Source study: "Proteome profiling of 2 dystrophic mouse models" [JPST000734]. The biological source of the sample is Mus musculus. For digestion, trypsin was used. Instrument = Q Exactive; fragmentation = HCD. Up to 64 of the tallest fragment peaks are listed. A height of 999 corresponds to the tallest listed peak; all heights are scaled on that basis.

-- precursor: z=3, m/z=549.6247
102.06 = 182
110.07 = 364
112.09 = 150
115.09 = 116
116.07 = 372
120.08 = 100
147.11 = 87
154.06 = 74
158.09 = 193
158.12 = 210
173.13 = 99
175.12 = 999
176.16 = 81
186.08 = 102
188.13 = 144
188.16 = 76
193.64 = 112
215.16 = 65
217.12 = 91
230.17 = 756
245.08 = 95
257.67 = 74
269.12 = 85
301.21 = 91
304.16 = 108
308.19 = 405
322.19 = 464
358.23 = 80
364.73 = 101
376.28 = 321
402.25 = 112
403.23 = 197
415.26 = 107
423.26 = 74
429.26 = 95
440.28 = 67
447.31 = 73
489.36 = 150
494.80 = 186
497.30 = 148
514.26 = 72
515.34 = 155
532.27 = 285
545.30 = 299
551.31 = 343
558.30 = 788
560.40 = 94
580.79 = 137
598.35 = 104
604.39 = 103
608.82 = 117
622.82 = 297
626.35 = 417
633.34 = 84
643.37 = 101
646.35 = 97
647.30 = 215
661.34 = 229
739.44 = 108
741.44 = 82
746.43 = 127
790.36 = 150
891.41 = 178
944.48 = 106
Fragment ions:
y1 +R: 175.12
y2 +E: 304.16
y3 +V: 403.23
y4 +E: 532.27
y5 +D: 647.30
y6 +E[Methyl]: 790.36
y7 +T: 891.41
b1^2+ +[TMT6plex]-R: 193.64
b3^2+ +AG: 257.67
b4 +E: 643.37
b4^2+: 322.19
b6^2+ +LT: 429.26
b8^2+ +E[Methyl]D: 558.30
b9^2+ +E: 622.82
y1-17: 158.09
y4-18: 514.26
b2-17: 440.28
b3-17: 497.30
b4-17: 626.35
b5-17: 739.44
int. DE: 245.08
Imm-E: 102.06
Imm-R-17: 112.09
whole tag: 230.17
Peptide call: [TMT6plex]-RAGELTE[Methyl]DEVER (strong)
Mods: a TMT 6/10/11-plex tag on the N-terminus and methylation on E7; Calculated mass: 1645.8474 Da; Mass error: +2.9 ppm; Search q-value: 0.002; Measured neutral mass: 1645.852 Da